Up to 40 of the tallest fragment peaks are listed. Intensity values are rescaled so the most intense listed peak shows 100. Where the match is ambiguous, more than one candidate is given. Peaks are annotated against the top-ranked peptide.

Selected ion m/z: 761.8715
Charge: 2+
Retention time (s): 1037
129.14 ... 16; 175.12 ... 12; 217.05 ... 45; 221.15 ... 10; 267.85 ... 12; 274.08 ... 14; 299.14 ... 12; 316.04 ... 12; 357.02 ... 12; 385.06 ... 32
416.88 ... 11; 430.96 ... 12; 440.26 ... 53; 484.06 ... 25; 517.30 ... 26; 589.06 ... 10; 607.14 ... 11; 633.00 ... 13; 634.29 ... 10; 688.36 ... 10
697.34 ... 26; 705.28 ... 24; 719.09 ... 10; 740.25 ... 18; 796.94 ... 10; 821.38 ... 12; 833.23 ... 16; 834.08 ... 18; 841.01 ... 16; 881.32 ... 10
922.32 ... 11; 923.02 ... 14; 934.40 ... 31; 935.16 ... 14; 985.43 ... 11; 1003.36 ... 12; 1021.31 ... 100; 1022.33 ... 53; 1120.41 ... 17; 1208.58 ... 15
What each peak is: 175.12 = y(1); 217.05 = b(2); 316.04 = b(3); 385.06 = b(4)-H2O; 484.06 = b(5)-H2O; 517.30 = y(5); 589.06 = b(6); 705.28 = y(7); 833.23 = y(8); 934.40 = y(9); 1003.36 = y(10)-H2O; 1021.31 = y(10); 1022.33 = y(10) iso1; 1120.41 = y(11)
Rank 1: SEVSVSTQSTPASSR
Certainty: very high
Monoisotopic mass: 1521.7271 Da; Share of listed intensity explained: 52%; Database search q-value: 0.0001; Neutral mass: 1521.728 Da; Order not shown by the fragments: S1-E2, S9-T10, P11-S14

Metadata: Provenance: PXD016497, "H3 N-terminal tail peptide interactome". Sample organism: Xenopus laevis. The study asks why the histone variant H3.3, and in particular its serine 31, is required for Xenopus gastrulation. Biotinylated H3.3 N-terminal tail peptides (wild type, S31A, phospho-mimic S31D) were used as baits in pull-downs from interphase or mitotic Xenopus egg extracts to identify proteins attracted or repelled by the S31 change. Sample conditions: material: egg extract; extract: biotinylated H3.3 N-terminal tail peptide pull-down, streptavidin beads. Digest: trypsin. Spectra were recorded on Orbitrap Fusion using HCD fragmentation. Fragment masses are of low resolution, good to about 0.5 m/z.